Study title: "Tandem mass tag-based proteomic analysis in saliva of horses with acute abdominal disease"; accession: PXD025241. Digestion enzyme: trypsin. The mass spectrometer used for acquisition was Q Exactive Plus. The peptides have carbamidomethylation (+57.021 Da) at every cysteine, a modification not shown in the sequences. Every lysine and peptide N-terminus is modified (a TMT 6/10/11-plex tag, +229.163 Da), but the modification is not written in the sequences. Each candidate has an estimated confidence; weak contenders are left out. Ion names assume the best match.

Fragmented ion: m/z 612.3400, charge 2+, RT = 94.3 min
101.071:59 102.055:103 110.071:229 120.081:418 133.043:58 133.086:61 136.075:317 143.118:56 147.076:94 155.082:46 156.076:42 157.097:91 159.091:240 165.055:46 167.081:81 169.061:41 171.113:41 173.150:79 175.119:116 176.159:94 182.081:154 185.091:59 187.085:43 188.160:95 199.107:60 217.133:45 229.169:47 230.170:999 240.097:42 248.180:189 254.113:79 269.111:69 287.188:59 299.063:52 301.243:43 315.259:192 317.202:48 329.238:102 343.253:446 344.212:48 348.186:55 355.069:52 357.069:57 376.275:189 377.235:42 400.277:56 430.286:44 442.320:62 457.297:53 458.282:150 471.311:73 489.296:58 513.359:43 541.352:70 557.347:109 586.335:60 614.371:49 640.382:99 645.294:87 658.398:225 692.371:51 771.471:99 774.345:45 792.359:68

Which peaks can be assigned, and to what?
182.081	y1
269.111	y2
329.238	b1
458.282	b2
557.347	b3
658.398	b4
771.471	b5
640.382	b4-H2O
301.243	a1
430.286	a2
102.055	Imm-E
136.075	Imm-Y
230.170	cleaved tag

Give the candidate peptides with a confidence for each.
VEVTLPSSY
How sure: 0.99

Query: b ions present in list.
b1, b2, b3, b4 and b5.